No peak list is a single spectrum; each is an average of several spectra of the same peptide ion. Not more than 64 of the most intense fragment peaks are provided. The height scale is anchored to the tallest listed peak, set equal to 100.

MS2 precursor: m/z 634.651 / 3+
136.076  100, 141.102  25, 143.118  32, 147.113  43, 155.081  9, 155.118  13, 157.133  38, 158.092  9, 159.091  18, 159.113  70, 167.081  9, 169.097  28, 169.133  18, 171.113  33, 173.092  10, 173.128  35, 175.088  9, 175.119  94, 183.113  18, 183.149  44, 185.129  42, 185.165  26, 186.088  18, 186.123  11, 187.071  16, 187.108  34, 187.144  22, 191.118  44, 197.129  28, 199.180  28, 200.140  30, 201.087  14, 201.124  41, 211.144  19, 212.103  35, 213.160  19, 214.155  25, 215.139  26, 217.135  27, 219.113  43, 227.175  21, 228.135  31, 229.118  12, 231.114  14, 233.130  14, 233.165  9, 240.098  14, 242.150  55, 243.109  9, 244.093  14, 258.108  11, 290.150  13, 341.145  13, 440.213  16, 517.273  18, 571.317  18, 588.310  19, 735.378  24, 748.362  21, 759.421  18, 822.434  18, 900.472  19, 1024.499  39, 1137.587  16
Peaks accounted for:
- 136.076: imm(Y)
- 158.092: y1-NH3
- 175.119: y1
- 191.118: a2
- 219.113: b2
- 290.150: int. FAA
- 822.434: y6
- 1024.499: y8
- 1137.587: y9
Candidate sequences:
  FAEQFAALSDNYLKER - highly likely, 90%
Elemental formula: C86H128N22O27; Theoretical neutral mass: 1900.9319 Da; Source protein: Phosphoenolpyruvate-dependent phosphotransferase system (ptsP, P37177); Location: 279-294; Stretches of unproven order: F1-A2, E3-A7, S9-D10, N11-E15

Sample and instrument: Biological source: Escherichia coli. Fragmentation | HCD.